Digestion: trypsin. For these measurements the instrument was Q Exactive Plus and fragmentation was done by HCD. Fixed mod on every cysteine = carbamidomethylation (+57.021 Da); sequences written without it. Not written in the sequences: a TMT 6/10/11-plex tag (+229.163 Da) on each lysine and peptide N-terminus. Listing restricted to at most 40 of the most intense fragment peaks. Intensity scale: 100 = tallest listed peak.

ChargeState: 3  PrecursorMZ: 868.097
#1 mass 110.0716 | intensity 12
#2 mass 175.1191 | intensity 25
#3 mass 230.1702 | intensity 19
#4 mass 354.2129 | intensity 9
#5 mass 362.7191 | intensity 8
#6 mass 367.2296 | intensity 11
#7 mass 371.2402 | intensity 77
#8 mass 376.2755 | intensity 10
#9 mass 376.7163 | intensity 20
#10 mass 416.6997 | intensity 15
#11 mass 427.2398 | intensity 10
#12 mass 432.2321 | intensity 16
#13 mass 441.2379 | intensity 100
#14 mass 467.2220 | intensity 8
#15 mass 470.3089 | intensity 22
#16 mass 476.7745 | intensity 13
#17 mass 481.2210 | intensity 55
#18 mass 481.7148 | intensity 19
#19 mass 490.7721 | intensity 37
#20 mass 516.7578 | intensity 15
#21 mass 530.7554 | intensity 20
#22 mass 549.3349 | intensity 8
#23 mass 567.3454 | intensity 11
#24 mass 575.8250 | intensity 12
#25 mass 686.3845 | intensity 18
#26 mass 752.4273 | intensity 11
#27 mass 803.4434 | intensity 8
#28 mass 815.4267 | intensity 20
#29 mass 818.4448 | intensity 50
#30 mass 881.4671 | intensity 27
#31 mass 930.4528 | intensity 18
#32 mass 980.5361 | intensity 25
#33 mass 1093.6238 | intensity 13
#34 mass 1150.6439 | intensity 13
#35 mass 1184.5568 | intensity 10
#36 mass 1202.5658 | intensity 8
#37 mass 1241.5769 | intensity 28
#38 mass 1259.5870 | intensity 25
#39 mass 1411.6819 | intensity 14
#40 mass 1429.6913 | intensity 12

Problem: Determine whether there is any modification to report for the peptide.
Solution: Yes. The peptide carries the following: phosphorylation on S13.

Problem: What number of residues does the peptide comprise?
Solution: Number of residues: 22.

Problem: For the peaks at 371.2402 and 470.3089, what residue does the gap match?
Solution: A difference of 99.0687 is observed; it matches valine (V), residue mass 99.0684.

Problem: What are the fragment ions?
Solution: 175.1191 -> y1 +R, 371.2402 -> y3 +PV, 470.3089 -> y4 +V, 686.3845 -> y6 +SE, 815.4267 -> y7 +E, 930.4528 -> y8 +D, 367.2296 -> b1 +H, 567.3454 -> b3 +SL, 752.4273 -> b5 +GQ, 376.7163 -> b5²⁺, 881.4671 -> b6 +E, 441.2379 -> b6²⁺, 980.5361 -> b7 +V, 490.7721 -> b7²⁺, 1093.6238 -> b8 +I, 1150.6439 -> b9 +G, 575.8250 -> b9²⁺, 354.2129 -> y3-NH3, 1184.5568 -> y11-H3PO4, 1241.5769 -> y12-H3PO4, 1411.6819 -> y14-H3PO4, 549.3349 -> b3-H2O, 432.2321 -> b6-H2O²⁺, 110.0716 -> imm(H), 230.1702 -> cleaved tag

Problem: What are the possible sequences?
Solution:
1) HSLGQEVIGIGGS(ph)QDESEVPVR (0.99)

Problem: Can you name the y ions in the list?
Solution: y1, y3, y4, y6, y7 and y8.

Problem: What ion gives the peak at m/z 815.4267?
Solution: The signal at m/z 815.4267 is annotated y7: the last 7 residues (ESEVPVR), charge 1+.

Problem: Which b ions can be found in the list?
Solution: b1, b3, b5, b6, b7, b8 and b9.